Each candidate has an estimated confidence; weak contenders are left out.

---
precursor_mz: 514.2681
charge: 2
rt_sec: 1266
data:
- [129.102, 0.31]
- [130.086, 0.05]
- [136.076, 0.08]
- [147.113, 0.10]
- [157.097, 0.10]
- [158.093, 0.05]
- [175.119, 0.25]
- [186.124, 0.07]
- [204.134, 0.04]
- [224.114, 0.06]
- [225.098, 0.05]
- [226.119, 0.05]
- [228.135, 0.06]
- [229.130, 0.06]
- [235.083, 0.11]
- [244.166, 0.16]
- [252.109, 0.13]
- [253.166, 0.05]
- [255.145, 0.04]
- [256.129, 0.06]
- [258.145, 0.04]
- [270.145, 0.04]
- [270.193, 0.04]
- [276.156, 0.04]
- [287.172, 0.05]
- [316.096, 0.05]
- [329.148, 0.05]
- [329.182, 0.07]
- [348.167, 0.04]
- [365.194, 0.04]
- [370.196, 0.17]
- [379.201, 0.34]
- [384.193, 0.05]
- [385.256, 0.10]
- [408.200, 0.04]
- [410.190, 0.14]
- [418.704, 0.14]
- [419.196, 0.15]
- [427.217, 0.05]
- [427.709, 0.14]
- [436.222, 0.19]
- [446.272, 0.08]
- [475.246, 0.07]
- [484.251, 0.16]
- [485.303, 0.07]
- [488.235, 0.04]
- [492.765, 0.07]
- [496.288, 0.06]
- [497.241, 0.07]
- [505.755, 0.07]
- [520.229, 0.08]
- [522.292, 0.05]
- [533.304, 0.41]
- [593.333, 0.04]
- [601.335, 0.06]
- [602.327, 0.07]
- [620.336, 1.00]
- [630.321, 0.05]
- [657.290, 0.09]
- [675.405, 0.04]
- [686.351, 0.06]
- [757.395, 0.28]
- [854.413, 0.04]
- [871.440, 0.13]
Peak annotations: 175.12: y1 | 446.27: y4 | 533.30: y5 | 620.34: y6 | 757.40: y7 | 379.20: y7++ | 871.44: y8 | 436.22: y8++ | 157.10: b1 | 408.20: b3 | 158.09: y1-NH3 | 229.13: y2-NH3 | 602.33: y6-H2O | 370.20: y7-H2O++ | 854.41: y8-NH3 | 427.71: y8-NH3++ | 129.10: a1 | 505.76: precursor-NH3++ | 224.11: internal-NH-CO | 225.10: internal-HS | 252.11: internal-NH
Interpretation: [Carbamyl]-INHSSSLAR
P(correct): 99%
PTMs: carbamylation on the N-terminus; Intensity explained: 57%; Backbone bonds with an ion: 6 of 8; From protein: Protein furry homolog-like (FRYL, O94915); Position in protein: 1967-1975; Neutral mass: 1026.522 Da

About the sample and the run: In terms of species, the sample is from Homo sapiens. Experimental condition: clinical group: histologically normal; time: adult; material: CD4+ T cells; extract: basic reversed-phase peptide fractionation; method: basic reversed-phase fractionation, LTQ Orbitrap Elite; fraction: 20. The protein sample was treated with trypsin for digestion. Peptide fragmentation: HCD.